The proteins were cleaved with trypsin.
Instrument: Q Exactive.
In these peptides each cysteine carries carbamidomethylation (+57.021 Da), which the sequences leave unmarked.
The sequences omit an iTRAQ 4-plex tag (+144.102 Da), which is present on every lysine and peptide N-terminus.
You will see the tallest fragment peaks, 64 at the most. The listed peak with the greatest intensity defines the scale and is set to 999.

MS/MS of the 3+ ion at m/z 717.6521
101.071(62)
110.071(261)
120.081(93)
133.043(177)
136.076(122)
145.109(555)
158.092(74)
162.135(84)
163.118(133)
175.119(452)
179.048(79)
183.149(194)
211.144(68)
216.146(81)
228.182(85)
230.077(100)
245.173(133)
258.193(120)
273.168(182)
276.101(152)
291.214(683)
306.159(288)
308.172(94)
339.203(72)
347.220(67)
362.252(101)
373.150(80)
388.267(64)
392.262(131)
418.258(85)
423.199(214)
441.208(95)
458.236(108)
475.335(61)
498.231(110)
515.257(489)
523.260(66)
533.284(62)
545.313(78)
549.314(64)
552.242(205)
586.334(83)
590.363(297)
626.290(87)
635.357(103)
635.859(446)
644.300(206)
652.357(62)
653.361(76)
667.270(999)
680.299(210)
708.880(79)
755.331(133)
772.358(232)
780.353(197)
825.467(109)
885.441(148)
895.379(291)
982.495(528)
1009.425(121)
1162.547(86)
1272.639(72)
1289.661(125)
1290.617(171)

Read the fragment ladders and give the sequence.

The precursor ion at m/z 717.6521 carries charge 3+, so its neutral mass is 2149.934 Da.

The y-ion series, read from the C-terminus, with a start of 19.018 (water plus a proton):
y1 175.119: +156.101 = R
y(n) 458.236: +283.117 = possibly P + W
y(n) 515.257: +57.021 = G
y(n) 644.300: +129.043 = E
y(n) 772.358: +128.058 = Q
y(n) 885.441: +113.083 = L/I
y(n) 982.495: +97.054 = P
The whole peptide (MH+) lies 1168.45 above the last y ion, matching an open gap

Here is the b series, read from the N-terminus and starting from a proton (1.007):
b1 308.172: +307.165 = Y with the terminal +144.10
b2 423.199: +115.027 = D
b3 552.242: +129.043 = E
b4 667.270: +115.028 = D
b5 780.353: +113.083 = L/I
b6 895.379: +115.026 = D
b7 1009.425: +114.046 = N

Given the precursor mass, the b ion at 1009.425 and the y ion at 982.495 break bonds that are 160.03 apart: C(+57.02)

The steps fix YDEDLDNCPLQEG[283.117]R, where a mass stands for residues that they leave open. L stands for leucine or isoleucine, which have the same mass.

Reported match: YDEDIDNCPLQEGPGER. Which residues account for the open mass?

- PGE: calculated 283.117, observed 283.117
The whole peptide comes to 2149.934 Da, against 2149.934 measured.

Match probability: 99%
Annotated peaks: imm(Q) = 101.071, imm(C(cam)) = 133.043, imm(Y) = 136.076, tag ion = 145.109, y1-NH3 = 158.092, y1 = 175.119, PL-CO internal = 183.149, PL internal = 211.144, DN internal = 230.077, b1 = 308.172, PLQ internal = 339.203, b2 = 423.199, y4-NH3 = 441.208, y4 = 458.236, y5-NH3 = 498.231, y5 = 515.257, b3 = 552.242, y6-H2O = 626.290, y6 = 644.300, b4 = 667.270, y7-NH3 = 755.331, y7 = 772.358, b5 = 780.353, y8 = 885.441, b6 = 895.379, y9 = 982.495, b7 = 1009.425